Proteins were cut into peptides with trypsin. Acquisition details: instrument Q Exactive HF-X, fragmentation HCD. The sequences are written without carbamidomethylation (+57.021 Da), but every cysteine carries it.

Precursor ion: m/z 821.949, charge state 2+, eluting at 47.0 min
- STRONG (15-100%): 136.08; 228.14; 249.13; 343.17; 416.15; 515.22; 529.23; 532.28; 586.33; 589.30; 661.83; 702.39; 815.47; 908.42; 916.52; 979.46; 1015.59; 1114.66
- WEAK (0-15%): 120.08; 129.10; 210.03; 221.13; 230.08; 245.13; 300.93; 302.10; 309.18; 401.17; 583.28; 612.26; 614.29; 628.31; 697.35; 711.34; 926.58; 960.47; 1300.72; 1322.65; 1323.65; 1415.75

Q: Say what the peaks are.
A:
y6	532.28
y7	589.30
y8	702.39
y9	815.47
y10	916.52
y11	1015.59
y12	1114.66
y14	1300.72
y15	1415.75
b2	228.14
b3	343.17
b5	529.23
b6	628.31
y1-18	129.10
ND internal	230.08
DGE internal	302.10
DGEV internal	401.17
NDGE internal	416.15

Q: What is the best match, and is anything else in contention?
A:
1. INDGEVVTIIGPSGSGK (prob. 0.99)

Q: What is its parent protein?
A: Amino acid ABC transporter ATP-binding protein (artR, A0A1D2KPF1, Brochothrix thermosphacta), residues 24 to 40.

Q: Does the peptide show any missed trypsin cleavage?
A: It has none.

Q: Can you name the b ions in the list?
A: b2, b3, b5 and b6.